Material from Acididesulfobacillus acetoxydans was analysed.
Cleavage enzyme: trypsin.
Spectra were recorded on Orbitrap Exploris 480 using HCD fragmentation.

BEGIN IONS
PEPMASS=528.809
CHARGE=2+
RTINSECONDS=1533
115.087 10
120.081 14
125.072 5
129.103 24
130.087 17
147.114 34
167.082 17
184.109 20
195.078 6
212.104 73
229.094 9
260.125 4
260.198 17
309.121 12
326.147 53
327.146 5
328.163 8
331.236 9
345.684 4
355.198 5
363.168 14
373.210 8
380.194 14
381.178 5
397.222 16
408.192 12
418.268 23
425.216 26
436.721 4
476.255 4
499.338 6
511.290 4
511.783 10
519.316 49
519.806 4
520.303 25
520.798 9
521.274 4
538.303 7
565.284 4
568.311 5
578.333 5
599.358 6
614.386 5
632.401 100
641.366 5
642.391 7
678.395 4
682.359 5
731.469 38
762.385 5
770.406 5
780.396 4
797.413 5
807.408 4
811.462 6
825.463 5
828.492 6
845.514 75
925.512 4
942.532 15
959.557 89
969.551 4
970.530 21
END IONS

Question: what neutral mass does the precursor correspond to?
That works out to 1055.603 Da: (m/z − 1.00728) × 2.

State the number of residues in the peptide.
Number of residues: 10.

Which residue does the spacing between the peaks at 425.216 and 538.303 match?
Gap: 113.087 | Match: leucine or isoleucine (L/I) | Residue mass: 113.084

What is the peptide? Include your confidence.
PNNVLTSALK - 0.99

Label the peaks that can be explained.
632.40 is y6 | 959.56 is y9 | 845.51 is y8 | 212.10 is b2 | 326.15 is b3 | 519.32 is y5 | 731.47 is y7 | 147.11 is y1 | 425.22 is b4 | 129.10 is y1-H2O | 418.27 is y4 | 184.11 is a2 | 260.20 is y2 | 130.09 is y1-NH3 | 397.22 is a4 | 942.53 is y9-NH3 | 408.19 is b4-NH3 | 309.12 is b3-NH3 | 229.09 is internal-NN | 331.24 is y3 | 328.16 is internal-NNV | 373.21 is internal-LTSA | 538.30 is b5 | 828.49 is y8-NH3 | 195.08 is b2-NH3 | 614.39 is y6-H2O | 797.41 is b8 | 780.40 is b8-NH3 | 521.27 is b5-NH3 | 260.13 is internal-TSA | 519.81 is precursor-H2O^2

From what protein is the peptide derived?
Basic membrane protein (DEACI_0588, A0A8S0XX55), residues 264 to 273.